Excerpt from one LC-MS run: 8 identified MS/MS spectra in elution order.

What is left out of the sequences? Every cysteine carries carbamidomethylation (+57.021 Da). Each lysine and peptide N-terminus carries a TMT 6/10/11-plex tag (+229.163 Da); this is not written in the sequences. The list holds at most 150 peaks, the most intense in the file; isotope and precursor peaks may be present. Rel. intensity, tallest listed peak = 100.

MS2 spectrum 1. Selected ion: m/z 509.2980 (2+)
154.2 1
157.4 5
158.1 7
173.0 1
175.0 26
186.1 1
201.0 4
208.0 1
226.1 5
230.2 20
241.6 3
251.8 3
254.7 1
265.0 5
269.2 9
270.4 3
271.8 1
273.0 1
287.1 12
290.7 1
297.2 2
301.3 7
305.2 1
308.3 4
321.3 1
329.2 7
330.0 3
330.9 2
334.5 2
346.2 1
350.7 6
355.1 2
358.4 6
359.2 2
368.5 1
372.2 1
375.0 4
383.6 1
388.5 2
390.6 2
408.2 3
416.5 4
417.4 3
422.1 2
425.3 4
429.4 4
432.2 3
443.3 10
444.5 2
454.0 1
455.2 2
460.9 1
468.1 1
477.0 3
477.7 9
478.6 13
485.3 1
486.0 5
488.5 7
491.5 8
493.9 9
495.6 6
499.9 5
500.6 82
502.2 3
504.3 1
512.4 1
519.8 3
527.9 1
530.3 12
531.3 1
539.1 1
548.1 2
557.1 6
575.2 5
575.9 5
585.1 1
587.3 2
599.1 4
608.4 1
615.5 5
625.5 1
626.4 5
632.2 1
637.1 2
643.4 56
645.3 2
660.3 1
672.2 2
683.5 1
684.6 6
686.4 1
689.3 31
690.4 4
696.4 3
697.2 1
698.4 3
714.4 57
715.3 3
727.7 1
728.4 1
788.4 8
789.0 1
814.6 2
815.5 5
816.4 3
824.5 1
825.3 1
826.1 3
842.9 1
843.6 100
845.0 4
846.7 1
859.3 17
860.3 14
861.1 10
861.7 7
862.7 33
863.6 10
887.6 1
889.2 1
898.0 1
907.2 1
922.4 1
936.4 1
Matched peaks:
  843.6 b6
  500.6 p-H2O(2+)
  714.4 b5
  643.4 b4
  689.3 y6
  175.0 y1
  287.1 y2-NH3
  530.3 b3
  443.3 b2
  329.2 b1
  301.3 a1
  158.1 y1-NH3
  575.2 y5
  626.4 b4-NH3
  815.5 a6
  425.3 b2-H2O
  690.4 y6 M+1
  696.4 b5-H2O
  715.3 b5 M+1
  444.5 b2 M+1
  697.2 b5-H2O M+1
  531.3 b3 M+1
First choice: VNSLAER
Estimated probability: 0.98
Alternative assignments: -
Molecular formula: C40[13C]4H77N12[15N]O14

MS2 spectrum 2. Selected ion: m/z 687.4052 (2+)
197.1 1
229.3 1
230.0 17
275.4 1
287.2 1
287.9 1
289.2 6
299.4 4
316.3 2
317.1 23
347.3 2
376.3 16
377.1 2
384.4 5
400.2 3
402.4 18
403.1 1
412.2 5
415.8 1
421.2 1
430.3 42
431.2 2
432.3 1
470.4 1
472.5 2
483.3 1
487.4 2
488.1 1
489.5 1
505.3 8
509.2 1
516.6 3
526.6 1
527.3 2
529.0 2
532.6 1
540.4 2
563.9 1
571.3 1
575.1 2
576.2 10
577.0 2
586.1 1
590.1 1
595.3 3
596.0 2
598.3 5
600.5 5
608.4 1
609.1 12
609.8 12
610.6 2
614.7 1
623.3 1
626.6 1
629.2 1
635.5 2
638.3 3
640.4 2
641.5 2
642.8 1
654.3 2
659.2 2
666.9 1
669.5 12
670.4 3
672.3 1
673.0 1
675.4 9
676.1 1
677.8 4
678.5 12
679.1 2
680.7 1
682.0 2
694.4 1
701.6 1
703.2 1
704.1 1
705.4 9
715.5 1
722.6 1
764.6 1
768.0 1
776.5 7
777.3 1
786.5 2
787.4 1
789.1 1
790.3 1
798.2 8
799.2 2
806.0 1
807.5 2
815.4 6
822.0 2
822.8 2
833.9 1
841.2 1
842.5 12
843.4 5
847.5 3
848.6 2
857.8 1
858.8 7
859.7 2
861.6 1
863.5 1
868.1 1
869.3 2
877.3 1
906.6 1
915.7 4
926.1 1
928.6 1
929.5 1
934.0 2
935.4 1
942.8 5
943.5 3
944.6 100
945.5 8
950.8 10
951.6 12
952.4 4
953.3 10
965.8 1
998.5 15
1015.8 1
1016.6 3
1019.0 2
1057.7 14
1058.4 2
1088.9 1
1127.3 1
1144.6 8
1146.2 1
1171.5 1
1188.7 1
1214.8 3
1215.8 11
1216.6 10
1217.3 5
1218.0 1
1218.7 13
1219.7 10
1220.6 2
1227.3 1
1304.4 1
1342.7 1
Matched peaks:
  944.6 y7
  430.3 b2
  317.1 b1
  402.4 a2
  376.3 y1
  998.5 b8
  1057.7 y8
  678.5 p-H2O(2+)
  669.5 b5
  576.2 y3
  705.4 y4
  798.2 b6
  505.3 y2
  945.5 y7 M+1
  776.5 y5
  289.2 a1
  598.3 b4
  412.2 b2-H2O
  847.5 y6
  670.4 b5 M+1
  431.2 b2 M+1
  799.2 b6 M+1
  641.5 a5
  848.6 y6 M+1
First choice: SLPAAEAEK
Estimated probability: 0.99
Alternative assignments: -
Molecular formula: C55[13C]8H106N12[15N]2O19

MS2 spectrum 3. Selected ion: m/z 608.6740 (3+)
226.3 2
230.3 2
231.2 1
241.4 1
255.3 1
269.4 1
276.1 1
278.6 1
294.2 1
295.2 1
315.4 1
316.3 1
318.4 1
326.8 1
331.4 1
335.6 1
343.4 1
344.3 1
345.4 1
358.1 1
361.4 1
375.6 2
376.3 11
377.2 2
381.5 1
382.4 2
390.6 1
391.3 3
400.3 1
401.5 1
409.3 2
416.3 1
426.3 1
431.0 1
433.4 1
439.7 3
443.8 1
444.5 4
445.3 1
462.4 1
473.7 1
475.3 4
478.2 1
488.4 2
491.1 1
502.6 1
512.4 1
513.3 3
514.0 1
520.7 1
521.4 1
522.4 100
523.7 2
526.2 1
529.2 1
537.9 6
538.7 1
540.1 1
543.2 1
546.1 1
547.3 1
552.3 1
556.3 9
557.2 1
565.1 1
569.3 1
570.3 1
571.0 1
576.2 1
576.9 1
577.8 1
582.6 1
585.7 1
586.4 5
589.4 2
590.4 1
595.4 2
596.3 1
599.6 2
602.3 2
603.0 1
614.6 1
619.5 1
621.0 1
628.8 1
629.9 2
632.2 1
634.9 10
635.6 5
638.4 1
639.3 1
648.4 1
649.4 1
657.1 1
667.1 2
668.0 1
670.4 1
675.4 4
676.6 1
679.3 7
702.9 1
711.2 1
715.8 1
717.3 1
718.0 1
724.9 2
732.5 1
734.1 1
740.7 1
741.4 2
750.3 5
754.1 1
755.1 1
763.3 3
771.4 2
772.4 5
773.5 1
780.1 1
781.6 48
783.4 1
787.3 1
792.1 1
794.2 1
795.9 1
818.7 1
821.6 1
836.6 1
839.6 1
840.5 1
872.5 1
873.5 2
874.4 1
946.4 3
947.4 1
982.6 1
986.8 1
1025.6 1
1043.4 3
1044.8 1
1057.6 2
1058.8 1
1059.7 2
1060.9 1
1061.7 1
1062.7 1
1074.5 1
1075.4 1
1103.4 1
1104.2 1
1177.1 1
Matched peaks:
  522.4 y7(2+)
  781.6 b5
  376.3 y1
  634.9 y9(2+)
  556.3 b3
  537.9 b8(2+)
  750.3 y4
  475.3 y2
  675.4 b10(2+)
  763.3 b5-H2O
  439.7 b6(2+)
  513.3 y7-H2O(2+)
  1043.4 y7
  946.4 y6
  1057.6 b8-NH3
  595.4 b9(2+)
  377.2 y1 M+1
  557.2 b3 M+1
  947.4 y6 M+1
First choice: QPTPQPPVDCVK
Estimated probability: 0.99
Alternative assignments: -
Molecular formula: C75[13C]8H136N18[15N]2O23S

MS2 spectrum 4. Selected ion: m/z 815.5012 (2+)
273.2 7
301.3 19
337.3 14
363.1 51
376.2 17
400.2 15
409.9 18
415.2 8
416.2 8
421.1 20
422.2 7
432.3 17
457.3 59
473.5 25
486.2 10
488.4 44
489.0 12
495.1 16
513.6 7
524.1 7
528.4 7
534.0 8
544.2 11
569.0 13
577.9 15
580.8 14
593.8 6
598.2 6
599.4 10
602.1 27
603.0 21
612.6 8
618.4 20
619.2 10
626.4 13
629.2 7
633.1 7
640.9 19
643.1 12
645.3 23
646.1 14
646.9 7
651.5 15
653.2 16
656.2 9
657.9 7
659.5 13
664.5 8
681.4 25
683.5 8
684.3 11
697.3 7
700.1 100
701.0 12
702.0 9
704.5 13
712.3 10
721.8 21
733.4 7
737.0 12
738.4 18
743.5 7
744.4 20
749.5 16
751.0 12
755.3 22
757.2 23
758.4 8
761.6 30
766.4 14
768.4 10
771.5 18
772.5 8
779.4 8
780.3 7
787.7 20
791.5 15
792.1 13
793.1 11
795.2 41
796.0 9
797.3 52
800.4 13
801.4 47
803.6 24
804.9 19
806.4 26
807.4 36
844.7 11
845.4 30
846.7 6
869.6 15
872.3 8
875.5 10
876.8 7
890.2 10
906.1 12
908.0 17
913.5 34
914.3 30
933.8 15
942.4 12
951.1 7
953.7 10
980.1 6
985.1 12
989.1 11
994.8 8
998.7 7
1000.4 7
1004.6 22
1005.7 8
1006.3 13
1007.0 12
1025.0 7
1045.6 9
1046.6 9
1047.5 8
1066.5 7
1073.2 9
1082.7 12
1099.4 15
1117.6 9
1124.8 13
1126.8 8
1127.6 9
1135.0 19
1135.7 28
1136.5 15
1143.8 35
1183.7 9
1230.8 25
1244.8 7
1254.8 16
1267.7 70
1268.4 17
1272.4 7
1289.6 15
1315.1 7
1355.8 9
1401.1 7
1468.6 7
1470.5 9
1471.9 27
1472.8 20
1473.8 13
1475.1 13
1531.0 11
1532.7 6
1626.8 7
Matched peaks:
  807.4 p-NH3(2+)
  761.6 y6
  806.4 p-H2O(2+)
  1230.8 y10
  1004.6 y8
  301.3 b1
  376.2 y1
  1254.8 b11
  400.2 b2
  869.6 b6
  626.4 b4
  704.5 y5
  1183.7 b10
  1117.6 y9
  1005.7 y8 M+1
  273.2 a1
  513.6 b3
  743.5 y6-H2O
First choice: AVLLNEGGLSAK
Estimated probability: 0.90
Alternative assignments: -
Molecular formula: C67[13C]8H130N16[15N]2O21

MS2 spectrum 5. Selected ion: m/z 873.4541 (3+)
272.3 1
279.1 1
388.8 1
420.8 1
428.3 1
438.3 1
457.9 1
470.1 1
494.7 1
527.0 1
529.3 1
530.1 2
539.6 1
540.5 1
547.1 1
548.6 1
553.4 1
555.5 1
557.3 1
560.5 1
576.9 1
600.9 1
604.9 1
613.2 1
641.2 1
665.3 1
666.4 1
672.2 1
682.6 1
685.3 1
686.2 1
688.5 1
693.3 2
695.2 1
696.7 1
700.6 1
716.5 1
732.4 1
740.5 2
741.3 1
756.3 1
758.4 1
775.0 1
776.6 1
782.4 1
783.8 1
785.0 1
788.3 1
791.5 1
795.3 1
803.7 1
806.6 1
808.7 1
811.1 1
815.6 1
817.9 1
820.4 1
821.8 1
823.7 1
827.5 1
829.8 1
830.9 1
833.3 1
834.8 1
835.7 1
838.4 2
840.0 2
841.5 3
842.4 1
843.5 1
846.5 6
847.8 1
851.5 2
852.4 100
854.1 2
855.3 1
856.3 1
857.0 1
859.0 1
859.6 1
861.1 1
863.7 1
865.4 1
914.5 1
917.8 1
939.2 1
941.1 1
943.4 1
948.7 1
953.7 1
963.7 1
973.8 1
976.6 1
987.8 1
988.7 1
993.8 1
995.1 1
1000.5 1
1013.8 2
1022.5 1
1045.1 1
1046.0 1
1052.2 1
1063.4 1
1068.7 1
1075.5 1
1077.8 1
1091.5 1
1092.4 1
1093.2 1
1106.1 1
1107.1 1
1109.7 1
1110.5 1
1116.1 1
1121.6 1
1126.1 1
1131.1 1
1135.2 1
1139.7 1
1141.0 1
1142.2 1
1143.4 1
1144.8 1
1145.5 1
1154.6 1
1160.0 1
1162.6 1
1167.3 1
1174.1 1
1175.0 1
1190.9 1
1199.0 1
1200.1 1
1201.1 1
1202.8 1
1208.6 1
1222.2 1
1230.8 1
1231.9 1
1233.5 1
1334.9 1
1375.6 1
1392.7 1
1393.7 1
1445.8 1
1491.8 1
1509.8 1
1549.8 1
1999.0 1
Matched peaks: no assignments
First choice: GNEYM(ox)VLSSPSVPVLQDERPR
Estimated probability: 0.90
Alternative assignments: -
Molecular formula: C110[13C]4H185N30[15N]O37S

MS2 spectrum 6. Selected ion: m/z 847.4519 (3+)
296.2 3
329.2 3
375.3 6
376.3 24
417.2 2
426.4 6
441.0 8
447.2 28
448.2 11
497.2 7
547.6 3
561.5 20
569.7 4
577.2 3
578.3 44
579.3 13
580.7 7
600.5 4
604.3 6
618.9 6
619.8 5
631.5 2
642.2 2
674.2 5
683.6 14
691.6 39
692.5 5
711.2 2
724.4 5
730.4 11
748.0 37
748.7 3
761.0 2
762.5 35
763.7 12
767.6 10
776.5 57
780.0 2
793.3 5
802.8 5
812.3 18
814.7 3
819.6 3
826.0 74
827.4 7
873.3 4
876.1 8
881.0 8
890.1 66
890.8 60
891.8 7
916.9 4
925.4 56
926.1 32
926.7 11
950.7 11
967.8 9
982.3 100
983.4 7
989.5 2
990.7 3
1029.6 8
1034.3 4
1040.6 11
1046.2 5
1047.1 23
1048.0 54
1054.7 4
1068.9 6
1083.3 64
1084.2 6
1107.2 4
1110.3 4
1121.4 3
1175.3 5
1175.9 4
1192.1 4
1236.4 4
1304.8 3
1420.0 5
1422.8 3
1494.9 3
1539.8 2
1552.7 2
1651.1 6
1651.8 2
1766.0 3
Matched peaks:
  982.3 b17(2+)
  826.0 b14(2+)
  890.1 b15(2+)
  1083.3 b19(2+)
  890.8 y6
  776.5 b13(2+)
  925.4 b16(2+)
  1048.0 b18(2+)
  578.3 y3
  691.6 y4
  748.0 b12(2+)
  762.5 y5
  447.2 y2
  376.3 y1
  561.5 b9(2+) or y3-NH3
  683.6 b11(2+)
  579.3 y3 M+1
  763.7 y5 M+1
  950.7 y15(2+)
  448.2 y2 M+1
  767.6 b13-H2O(2+)
  1029.6 y17(2+) or y8-NH3
  891.8 y6 M+1
  618.9 b10(2+)
  692.5 y4 M+1
  724.4 b6-H2O
  1175.9 y9
  329.2 b1
  1494.9 b12
  1304.8 y10
  989.5 y7
First choice: VGPSATHLEDEEGVQALMAK
Estimated probability: 0.99
Alternative assignments: -
Molecular formula: C104[13C]8H184N26[15N]2O36S

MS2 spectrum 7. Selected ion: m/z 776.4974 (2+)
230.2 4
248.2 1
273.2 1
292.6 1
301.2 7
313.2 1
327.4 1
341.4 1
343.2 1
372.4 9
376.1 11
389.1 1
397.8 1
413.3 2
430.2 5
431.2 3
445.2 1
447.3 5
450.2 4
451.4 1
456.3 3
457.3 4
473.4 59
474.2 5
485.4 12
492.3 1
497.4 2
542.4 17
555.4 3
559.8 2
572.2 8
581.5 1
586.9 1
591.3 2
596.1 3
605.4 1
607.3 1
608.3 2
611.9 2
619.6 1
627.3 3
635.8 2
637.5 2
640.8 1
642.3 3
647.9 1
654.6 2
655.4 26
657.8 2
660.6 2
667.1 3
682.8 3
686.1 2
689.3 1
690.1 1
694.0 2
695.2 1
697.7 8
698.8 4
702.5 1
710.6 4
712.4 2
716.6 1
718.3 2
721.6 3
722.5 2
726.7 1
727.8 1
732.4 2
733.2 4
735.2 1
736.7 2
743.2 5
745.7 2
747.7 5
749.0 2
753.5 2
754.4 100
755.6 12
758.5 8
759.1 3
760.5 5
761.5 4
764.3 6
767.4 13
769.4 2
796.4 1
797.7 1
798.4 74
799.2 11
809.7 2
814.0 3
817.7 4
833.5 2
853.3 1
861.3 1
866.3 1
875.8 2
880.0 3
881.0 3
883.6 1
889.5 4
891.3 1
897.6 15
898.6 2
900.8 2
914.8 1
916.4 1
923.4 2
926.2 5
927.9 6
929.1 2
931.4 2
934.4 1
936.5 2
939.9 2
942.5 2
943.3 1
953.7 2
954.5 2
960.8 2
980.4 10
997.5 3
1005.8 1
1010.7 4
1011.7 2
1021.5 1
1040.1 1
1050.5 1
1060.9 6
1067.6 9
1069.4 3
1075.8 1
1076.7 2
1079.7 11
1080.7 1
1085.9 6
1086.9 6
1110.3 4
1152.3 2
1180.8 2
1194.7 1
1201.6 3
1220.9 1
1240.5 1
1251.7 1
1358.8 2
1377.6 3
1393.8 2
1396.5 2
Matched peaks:
  754.4 b6
  798.4 y5
  473.4 y2
  655.4 b5
  542.4 b4
  897.6 y6
  767.4 p-H2O(2+)
  485.4 b3
  755.6 b6 M+1
  1079.7 b9
  376.1 y1
  980.4 b8
  1067.6 y8
  372.4 b2
  572.2 y3
  301.2 b1
  474.2 y2 M+1
  457.3 a3
  1010.7 y7
  456.3 y2-NH3
  555.4 y3-NH3
  1180.8 y9
  898.6 y6 M+1
  1011.7 y7 M+1
  1080.7 b9 M+1
First choice: AAIGLVPEVPK
Estimated probability: 0.99
Alternative assignments: -
Molecular formula: C67[13C]8H128N14[15N]2O18

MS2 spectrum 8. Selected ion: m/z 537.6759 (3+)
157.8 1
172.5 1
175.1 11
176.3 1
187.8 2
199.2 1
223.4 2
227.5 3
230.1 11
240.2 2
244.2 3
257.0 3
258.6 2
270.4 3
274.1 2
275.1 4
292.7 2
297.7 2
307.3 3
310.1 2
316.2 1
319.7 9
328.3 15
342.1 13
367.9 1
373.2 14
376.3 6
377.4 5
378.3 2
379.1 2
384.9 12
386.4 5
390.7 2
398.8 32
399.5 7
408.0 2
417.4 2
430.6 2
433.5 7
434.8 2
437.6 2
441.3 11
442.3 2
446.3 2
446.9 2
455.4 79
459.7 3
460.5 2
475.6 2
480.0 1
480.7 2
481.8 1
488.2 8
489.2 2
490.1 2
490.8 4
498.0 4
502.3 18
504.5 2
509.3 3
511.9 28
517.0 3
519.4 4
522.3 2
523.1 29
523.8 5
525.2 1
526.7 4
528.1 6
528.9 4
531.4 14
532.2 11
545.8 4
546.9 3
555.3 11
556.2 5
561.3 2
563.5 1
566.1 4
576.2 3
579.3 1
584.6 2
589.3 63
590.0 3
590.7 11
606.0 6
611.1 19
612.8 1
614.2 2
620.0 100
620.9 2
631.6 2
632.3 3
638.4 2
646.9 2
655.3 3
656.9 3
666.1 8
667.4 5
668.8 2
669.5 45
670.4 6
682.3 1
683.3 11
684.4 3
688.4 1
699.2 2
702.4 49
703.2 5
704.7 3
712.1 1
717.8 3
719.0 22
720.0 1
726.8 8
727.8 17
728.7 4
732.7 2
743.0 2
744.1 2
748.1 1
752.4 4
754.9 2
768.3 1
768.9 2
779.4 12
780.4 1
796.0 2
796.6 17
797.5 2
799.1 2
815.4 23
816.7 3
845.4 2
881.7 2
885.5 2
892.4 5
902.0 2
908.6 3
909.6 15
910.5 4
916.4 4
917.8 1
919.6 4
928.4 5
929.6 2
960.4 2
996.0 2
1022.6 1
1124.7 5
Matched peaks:
  620.0 b9(2+)
  455.4 b6(2+)
  589.3 y5
  702.4 y6
  669.5 b10(2+)
  398.8 b5(2+)
  511.9 b7(2+)
  815.4 y7
  719.0 b11(2+)
  611.1 b9-H2O(2+)
  502.3 y4
  796.6 b5
  909.6 b6
  373.2 y3
  342.1 b4(2+)
  779.4 b5-NH3
  175.1 y1
  683.3 b4
  555.3 b8(2+)
  386.4 b1
  1124.7 y10
  703.2 y6 M+1
  797.5 b5 M+1
  780.4 b5-NH3 M+1
First choice: RTPVILISEVVR
Estimated probability: 0.99
Alternative assignments: -
Molecular formula: C70[13C]4H132N19[15N]O19

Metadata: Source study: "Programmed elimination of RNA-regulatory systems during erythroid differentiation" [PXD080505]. The study's record names Homo sapiens and Mus musculus. The sample: material: sorted blood reticulocytes; method: TMT multiplexed, SPS-MS3 with FAIMS; fraction: BPRP fraction 01. enzyme=trypsin. The experiment used CID for fragmentation. Fragment tolerance: 0.5 m/z.